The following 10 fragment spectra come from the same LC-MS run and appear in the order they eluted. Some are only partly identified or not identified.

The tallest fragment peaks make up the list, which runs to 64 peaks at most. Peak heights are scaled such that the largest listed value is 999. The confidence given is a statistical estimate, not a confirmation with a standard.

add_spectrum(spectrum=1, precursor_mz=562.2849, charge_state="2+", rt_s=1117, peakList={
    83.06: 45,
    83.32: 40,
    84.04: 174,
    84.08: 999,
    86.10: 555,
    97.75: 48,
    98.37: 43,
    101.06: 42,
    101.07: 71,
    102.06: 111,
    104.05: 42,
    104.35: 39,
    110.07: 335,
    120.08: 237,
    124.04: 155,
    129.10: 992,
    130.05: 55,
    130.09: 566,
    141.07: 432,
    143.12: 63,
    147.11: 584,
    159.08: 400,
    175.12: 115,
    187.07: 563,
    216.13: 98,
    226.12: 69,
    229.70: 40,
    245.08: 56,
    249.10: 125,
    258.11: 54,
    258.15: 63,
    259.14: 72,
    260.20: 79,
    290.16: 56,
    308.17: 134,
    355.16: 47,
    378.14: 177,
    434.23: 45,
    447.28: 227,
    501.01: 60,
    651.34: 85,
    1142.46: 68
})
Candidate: GEASKEDFIK
Estimated probability: 0.70
Assigned peaks: y1 (147.11), y2 (260.20), y5 (651.34), b2 (187.07), b3 (258.11), y1-H2O (129.10), y1-NH3 (130.09), a2 (159.08), imm E-H2O (84.04), imm K-NH3 (84.08), imm L/I (86.10), imm E (102.06), imm F (120.08)

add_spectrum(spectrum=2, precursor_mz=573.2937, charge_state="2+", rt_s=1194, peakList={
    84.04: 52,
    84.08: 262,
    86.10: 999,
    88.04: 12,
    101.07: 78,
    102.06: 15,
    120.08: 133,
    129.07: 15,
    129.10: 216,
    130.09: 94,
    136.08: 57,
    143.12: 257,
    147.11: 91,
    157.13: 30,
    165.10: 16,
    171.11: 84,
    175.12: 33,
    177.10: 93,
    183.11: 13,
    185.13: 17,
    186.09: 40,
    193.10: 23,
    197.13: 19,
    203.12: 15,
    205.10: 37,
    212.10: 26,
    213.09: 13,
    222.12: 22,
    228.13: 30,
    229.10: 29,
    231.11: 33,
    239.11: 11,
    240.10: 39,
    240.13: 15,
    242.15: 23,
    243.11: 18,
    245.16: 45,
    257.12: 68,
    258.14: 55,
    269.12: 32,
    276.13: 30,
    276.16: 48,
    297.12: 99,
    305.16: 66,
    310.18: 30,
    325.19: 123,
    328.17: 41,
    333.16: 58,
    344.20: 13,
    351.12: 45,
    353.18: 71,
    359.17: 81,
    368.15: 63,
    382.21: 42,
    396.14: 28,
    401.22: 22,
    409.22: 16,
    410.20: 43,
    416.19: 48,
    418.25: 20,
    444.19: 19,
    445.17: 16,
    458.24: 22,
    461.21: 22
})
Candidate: not identified

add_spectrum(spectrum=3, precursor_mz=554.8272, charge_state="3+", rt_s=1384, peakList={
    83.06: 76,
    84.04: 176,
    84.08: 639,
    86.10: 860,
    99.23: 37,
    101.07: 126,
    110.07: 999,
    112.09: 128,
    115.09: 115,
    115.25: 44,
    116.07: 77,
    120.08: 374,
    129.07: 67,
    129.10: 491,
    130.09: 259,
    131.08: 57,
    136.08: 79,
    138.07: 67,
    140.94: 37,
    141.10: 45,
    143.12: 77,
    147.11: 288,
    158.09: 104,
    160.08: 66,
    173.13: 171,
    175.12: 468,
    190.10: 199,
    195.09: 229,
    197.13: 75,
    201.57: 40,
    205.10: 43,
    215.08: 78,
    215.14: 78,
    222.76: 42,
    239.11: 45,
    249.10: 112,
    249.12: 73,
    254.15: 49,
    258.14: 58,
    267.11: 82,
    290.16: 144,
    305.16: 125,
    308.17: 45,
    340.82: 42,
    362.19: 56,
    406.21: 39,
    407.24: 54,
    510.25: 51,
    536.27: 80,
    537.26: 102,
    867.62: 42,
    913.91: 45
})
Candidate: unassigned

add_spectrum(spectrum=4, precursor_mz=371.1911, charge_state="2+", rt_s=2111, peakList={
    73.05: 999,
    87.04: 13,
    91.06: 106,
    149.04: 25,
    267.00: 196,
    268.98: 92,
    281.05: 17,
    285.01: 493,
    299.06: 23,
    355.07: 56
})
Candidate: none found

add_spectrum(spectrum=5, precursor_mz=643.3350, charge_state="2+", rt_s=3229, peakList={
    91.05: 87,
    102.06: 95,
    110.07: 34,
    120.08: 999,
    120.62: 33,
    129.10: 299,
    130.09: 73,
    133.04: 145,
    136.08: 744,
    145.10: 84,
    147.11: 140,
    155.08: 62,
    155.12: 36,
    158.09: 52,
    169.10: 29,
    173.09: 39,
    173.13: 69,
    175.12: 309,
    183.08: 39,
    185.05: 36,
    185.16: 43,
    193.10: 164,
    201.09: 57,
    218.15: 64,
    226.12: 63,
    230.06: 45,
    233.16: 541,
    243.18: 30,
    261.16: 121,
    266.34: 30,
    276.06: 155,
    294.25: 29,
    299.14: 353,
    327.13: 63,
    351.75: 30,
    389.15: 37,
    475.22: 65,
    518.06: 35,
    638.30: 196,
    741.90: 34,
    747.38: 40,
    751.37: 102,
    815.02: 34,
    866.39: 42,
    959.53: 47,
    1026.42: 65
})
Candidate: unidentified

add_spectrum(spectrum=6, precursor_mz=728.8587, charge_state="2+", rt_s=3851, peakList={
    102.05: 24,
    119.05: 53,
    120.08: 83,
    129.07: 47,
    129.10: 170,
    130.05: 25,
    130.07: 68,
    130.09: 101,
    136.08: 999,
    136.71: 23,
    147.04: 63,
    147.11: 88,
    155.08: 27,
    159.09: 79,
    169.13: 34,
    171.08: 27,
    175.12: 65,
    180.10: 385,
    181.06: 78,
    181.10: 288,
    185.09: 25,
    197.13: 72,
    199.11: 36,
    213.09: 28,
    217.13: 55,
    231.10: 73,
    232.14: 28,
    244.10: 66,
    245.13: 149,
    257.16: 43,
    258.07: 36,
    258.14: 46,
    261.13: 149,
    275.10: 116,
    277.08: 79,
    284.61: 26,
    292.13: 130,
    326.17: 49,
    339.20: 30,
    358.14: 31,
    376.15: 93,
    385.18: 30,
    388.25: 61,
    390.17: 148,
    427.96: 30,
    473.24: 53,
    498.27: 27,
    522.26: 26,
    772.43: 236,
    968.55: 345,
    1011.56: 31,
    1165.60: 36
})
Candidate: YQTEYPTWLQK
Estimated probability: 0.75
Assigned peaks: y1 (147.11), y3 (388.25), y6 (772.43), b2 (292.13), y1-H2O (129.10), y1-NH3 (130.09), y2-H2O (257.16), y2-NH3 (258.14), b2-NH3 (275.10), b3-NH3 (376.15), int PTW (385.18), int EYP (390.17), int PTWL (498.27), imm E (102.05), imm Y (136.08), imm W (159.09)

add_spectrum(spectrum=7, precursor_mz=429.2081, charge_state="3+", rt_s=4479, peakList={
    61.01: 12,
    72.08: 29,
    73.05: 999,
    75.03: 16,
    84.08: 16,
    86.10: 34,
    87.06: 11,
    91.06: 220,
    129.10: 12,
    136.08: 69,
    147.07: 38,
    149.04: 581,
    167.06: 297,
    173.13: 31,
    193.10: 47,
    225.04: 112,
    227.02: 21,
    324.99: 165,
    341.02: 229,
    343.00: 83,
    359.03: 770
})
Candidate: not identified

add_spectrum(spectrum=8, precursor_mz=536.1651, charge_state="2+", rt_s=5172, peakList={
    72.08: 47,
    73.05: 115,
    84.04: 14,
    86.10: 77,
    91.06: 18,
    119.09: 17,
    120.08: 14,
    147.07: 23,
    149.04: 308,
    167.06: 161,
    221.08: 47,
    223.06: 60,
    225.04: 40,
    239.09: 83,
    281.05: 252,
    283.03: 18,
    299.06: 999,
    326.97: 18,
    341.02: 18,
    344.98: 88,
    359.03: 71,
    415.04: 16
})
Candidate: unknown

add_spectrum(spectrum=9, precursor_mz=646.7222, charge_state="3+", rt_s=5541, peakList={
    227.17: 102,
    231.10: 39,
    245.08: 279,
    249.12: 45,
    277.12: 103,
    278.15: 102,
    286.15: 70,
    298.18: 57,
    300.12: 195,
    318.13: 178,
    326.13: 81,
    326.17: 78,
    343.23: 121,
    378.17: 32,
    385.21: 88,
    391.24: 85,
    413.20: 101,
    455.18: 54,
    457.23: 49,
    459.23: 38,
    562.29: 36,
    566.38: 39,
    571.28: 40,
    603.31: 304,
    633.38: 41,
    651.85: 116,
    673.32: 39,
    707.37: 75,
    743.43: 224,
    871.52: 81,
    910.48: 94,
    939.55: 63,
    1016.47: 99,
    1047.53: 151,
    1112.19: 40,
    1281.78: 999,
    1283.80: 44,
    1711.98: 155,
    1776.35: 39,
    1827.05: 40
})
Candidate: LLSETIPSLLKGEITPVK
Estimated probability: 0.90
Assigned peaks: y3 (343.23), y7 (743.43), y8 (871.52), y12 (1281.78), y16 (1711.98), b2 (227.17), int IPS (298.18), int SET-H2O (300.12), int SET (318.13)

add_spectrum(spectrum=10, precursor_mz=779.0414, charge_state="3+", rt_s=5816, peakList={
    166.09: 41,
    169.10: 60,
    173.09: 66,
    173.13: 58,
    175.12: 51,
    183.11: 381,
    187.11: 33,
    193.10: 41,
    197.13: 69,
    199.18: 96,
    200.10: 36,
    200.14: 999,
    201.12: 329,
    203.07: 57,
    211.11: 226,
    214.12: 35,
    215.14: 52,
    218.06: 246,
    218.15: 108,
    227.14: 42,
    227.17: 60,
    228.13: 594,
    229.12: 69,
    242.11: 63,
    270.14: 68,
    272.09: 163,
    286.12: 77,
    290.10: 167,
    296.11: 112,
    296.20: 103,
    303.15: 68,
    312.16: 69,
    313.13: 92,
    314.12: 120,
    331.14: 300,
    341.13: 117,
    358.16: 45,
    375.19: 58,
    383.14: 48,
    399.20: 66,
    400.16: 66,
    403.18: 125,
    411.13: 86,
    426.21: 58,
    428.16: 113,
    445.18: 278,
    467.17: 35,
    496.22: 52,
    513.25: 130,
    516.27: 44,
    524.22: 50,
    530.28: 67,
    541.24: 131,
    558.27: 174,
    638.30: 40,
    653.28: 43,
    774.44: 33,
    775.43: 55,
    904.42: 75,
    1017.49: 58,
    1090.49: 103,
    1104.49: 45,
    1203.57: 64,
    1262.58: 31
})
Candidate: unassigned

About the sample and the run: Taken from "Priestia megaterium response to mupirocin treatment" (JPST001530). The origin of the sample is Priestia megaterium NBRC 15308 = ATCC 14581. The study examines the expression of two isoleucyl-tRNA synthetase genes (ileS1, constitutive; ileS2, stress-induced and conferring mupirocin resistance) in Priestia megaterium. Cells were grown under control conditions and with mupirocin, and their proteomes were analysed. Proteomic analysis of Priestia megaterium cells on a Q Exactive mass spectrometer. Recorded for this sample: strain: NBRC 15308 (ATCC 14581). Proteins were cut into peptides with trypsin. The measurements were made on Q Exactive.